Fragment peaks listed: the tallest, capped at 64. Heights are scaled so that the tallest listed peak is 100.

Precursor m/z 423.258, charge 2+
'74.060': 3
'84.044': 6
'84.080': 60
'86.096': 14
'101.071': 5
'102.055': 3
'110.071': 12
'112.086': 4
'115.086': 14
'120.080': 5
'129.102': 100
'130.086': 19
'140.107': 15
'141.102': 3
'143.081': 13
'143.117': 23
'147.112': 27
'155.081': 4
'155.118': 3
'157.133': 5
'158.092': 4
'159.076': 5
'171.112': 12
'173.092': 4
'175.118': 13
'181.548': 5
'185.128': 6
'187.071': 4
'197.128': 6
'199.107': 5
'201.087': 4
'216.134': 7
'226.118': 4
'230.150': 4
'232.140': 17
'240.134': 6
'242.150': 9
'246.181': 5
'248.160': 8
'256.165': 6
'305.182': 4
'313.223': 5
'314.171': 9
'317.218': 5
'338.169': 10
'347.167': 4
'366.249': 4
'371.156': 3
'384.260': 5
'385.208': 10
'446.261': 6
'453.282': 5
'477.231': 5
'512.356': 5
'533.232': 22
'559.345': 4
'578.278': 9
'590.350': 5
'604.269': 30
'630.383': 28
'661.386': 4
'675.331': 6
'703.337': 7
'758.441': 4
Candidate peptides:
* SKALEAVK, 99%
Modified residues: none | Formula: C37H68N10O12 | Monoisotopic mass: 844.5018 Da | Bonds covered: 6 of 7 | Protein match: Aldo-keto reductase family 1 member C2 (AKR1C2, P52895) | Taxon: Homo sapiens | Precursor neutral mass: 844.501 Da | Stretches of unproven order: S1-K2
Ion assignments: {"imm(E-H2O)": 84.044, "imm(K-NH3)": 84.080, "imm(L/I)": 86.096, "imm(E)": 102.055, "y1-H2O": 129.102, "y1-NH3": 130.086, "y1": 147.112, "b2-NH3": 199.107, "b2": 216.134, "y2": 246.181, "y3": 317.218, "y4": 446.261, "y5": 559.345, "y6": 630.383}
Likely also present: AAVAGEDGR (2+), giving b2 143.081, y1 175.118, y2 232.140, b3 242.150, y3 347.167, y5 533.232, y6 604.269, y7 703.337

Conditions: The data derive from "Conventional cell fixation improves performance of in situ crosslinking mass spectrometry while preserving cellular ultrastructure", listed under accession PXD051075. Species listed for the study: Escherichia coli and Homo sapiens. Experimental condition: strain: A549; material: cells; treatment: no fixation; dose: 1 mM labeling reagent; time: 30 min labeling; medium: Ham's F-12K with 10% FBS. Protein digestion was performed with trypsin. Acquired on Orbitrap Eclipse with HCD.